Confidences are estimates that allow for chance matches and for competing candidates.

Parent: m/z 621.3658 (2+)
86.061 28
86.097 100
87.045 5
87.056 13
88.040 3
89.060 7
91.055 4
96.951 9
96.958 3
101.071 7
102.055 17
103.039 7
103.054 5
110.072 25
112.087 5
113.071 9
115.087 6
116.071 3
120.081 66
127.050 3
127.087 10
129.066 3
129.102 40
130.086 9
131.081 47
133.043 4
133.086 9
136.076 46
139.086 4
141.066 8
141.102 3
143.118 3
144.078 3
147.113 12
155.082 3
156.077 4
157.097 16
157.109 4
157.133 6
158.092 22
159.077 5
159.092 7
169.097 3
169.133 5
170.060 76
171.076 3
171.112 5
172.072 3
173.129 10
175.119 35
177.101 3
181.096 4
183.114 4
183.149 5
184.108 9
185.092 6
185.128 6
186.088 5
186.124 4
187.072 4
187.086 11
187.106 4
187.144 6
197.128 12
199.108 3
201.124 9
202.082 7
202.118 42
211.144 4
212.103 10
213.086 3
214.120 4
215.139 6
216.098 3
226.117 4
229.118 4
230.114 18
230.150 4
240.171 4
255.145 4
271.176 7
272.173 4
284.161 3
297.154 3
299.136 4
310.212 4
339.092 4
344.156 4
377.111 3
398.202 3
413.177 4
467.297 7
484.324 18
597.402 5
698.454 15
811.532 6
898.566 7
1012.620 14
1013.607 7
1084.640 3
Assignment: (cam)-TANSLTLPVLR (85%) or something else (15%)
Formula: C54H96N16O17
Intensity explained: 37%
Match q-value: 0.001
Observed mass: 1240.717 Da
Annotated peaks: L/I immonium 86.097, N immonium 87.056, R-NH3 immonium 112.087, a1 131.081, y1-H2O 157.109, y1-NH3 158.092, b1 159.077, y1 175.119, a2 202.118, b2-H2O 212.103, b2 230.114, y2-NH3 271.176, LPV internal 310.212, b3 344.156, b4-H2O 413.177, y4-NH3 467.297, y4 484.324, y5 597.402, y6 698.454, y7 811.532, y8 898.566, y9 1012.620

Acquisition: For digestion, trypsin was used. The peptide ions were fragmented by HCD.